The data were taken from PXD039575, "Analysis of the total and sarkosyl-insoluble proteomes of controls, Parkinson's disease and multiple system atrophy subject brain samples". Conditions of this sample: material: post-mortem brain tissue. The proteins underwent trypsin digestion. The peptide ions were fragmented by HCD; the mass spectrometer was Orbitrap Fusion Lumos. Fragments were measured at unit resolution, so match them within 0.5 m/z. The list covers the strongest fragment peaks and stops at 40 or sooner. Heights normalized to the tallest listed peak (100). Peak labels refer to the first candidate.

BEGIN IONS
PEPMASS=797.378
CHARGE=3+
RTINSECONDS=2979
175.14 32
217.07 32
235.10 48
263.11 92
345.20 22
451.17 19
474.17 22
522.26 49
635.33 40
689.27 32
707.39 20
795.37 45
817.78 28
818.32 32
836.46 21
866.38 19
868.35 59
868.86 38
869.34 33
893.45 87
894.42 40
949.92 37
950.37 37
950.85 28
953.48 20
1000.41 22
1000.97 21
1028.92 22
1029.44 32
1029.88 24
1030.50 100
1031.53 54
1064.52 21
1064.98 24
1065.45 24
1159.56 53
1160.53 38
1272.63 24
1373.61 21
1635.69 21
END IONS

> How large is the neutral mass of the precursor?
2389.112 Da, obtained as 3 × (m/z − 1.00728).

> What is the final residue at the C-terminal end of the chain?
R, arginine.

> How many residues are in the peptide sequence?
Peptide length = 21 residues.

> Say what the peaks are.
y1 175.14, a2 235.10, b2 263.11, y6^2 345.20, y4 or b5-18 474.17, y6 689.27, y14^2 818.32, y7 836.46, y15^2 868.35, y8 893.45, y8 13C 894.42, y16^2 949.92, y17^2 or b18-18^2 1000.41, y18^2 1029.44, y9 1030.50, y9 13C 1031.53, y19^2 1064.98, y10 1159.56, y10 13C 1160.53, y11 1272.63, y12 1373.61

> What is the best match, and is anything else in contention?
1. FDAGTYTC(cam)TTLEHGFSQTVVR, 0.99

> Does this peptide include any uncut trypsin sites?
None.

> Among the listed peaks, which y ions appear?
y1, y6, y7, y8, y9, y10, y11, y12, y14, y15, y16, y18 and y19.